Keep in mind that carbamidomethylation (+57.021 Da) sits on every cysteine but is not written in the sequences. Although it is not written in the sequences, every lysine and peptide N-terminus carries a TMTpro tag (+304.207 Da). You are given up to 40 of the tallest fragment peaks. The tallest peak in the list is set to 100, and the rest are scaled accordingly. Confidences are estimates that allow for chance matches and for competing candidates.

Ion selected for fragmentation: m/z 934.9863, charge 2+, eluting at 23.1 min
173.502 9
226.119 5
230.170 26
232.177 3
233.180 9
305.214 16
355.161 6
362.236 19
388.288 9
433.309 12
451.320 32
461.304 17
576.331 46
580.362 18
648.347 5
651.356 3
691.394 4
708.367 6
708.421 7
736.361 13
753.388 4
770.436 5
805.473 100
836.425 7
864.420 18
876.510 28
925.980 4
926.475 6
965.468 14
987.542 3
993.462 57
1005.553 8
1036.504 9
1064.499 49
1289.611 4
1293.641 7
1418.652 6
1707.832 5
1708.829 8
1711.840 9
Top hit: GVDCQEAPQEK
Chance of being right: 99%
Chemical formula: C66[13C]14H131N17[15N]4O27S
Calculated monoisotopic mass: 1867.9595 Da
Matched intensity: 84%
Protein: Transcriptional regulator ATRX (Atrx, A0A8I6GFB1)
Location: 594-604
Explained peaks:
internal PQ 226.119
tag ion 305.214
internal PQE 355.161
b1 362.236
a2 433.309
y1 451.320
b2 461.304
b3 576.331
y2 580.362
y3-NH3 691.394
a4 708.367
y3 708.421
b4 736.361
y4 805.473
a5 836.425
b5 864.420
y5 876.510
p-H2O^2+ 925.980
p-NH3^2+ 926.475
a6 965.468
y6-H2O 987.542
b6 993.462
y6 1005.553
a7 1036.504
b7 1064.499
b9 1289.611
y8 1293.641
b10 1418.652

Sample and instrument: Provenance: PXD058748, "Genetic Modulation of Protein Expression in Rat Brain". Species: Rattus norvegicus. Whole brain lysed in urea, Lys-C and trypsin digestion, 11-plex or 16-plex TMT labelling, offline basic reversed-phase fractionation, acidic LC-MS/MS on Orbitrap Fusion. Sample details: material: whole brain. Protein cleavage by trypsin. Instrument and fragmentation method: Orbitrap Fusion, HCD.